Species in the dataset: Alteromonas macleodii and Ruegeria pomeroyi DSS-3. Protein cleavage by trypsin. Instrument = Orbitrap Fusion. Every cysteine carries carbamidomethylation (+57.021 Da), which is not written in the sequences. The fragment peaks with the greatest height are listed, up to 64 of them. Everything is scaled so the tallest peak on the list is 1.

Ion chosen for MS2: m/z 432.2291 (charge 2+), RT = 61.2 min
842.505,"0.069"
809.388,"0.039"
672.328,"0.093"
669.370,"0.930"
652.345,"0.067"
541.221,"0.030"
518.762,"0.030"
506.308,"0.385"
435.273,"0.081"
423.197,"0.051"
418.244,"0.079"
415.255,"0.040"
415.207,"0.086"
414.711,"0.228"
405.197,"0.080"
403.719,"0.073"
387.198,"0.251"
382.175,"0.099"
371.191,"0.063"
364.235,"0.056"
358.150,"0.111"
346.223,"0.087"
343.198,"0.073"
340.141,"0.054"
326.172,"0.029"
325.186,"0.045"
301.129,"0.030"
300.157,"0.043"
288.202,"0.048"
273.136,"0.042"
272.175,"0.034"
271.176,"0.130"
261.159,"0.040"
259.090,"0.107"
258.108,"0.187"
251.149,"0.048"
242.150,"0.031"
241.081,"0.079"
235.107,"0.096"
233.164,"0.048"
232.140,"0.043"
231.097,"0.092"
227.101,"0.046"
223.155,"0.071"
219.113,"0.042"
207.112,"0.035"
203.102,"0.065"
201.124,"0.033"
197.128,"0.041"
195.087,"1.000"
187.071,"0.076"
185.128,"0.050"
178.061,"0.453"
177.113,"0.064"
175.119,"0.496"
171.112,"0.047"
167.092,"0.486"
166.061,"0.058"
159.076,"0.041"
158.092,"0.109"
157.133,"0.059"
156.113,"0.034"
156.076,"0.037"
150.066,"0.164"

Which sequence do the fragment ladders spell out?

In neutral form, the 2+ precursor at m/z 432.2291 has a mass of 862.444 Da.

Take water plus a proton (19.018) as the start and read the y series from the C-terminus:
y1 175.119: +156.101 = R
y2 288.202: +113.083 = L/I
y3 435.273: +147.071 = F
y4 506.308: +71.035 = A
y5 669.370: +163.062 = Y
Difference between MH+ and the last y ion: 194.08 = a gap that may be G + H (this step gives no order)

Series: b; read from: N-terminus; start: a proton (1.007):
b2 195.087: +194.080 = a gap that may be G + H (this step gives no order)
b3 358.150: +163.063 = Y

That gives <gap 194.080>YAFLR; these steps do not settle the rest. L is written for L/I.

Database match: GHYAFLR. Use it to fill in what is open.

Gap 194.080 -> GH (194.080)
Total: 862.445 Da calculated, 862.444 Da from the precursor.

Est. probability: 99%
Annotation: y1 (175.119); y2 (288.202); y3 (435.273); y4 (506.308); y5 (669.370); y6^2 (403.719); b2 (195.087); b3 (358.150); y1-NH3 (158.092); y2-NH3 (271.176); y3-NH3 (418.244); y5-NH3 (652.345); b3-H2O (340.141); a2 (167.092); YA-CO internal (207.112); AF internal (219.113); FL-CO internal (233.164); YA internal (235.107); FL internal (261.159); HY-CO internal (273.136); HY internal (301.129); YAF internal (382.175)